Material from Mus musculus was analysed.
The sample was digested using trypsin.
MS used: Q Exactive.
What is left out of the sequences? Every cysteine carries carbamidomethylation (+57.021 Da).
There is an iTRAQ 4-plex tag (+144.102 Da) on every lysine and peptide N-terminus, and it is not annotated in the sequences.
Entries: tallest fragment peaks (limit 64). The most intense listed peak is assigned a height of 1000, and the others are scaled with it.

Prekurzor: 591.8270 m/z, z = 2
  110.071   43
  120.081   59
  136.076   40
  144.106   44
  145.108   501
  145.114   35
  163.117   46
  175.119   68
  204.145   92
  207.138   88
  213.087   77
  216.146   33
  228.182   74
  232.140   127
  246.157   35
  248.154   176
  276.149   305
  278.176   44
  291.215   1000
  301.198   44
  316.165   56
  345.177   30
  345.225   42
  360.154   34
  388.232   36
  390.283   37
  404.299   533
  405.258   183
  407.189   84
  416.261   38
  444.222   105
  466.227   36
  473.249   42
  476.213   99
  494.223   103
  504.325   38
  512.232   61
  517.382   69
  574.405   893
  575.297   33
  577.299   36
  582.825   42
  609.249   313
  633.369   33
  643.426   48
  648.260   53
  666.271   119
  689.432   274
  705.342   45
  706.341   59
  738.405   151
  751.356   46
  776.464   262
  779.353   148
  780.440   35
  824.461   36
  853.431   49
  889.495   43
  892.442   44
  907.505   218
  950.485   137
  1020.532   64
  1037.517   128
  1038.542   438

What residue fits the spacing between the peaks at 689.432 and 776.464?
They sit 87.032 apart, and that matches serine (S) (residue mass 87.032).

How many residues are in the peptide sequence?
8 residues.

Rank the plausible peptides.
1. MMSN(+0.98)GILK, 99%

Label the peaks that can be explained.
291.22: y1 +K, 404.30: y2 +L, 517.38: y3 +I, 574.41: y4 +G, 689.43: y5 +N(+0.98), 776.46: y6 +S, 907.51: y7 +M, 276.15: b1 +M, 407.19: b2 +M, 494.22: b3 +S, 609.25: b4 +N(+0.98), 666.27: b5 +G, 779.35: b6 +I, 892.44: b7 +L, 889.50: y7-H2O, 476.21: b3-H2O, 648.26: b5-H2O, 248.15: a1, 466.23: a3, 751.36: a6, 582.83: p-H2O^2, 145.11: whole tag

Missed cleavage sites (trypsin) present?
The peptide contains none.

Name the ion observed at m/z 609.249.
The signal at m/z 609.249 is annotated b4: the first 4 residues (MMSN), charge 1+.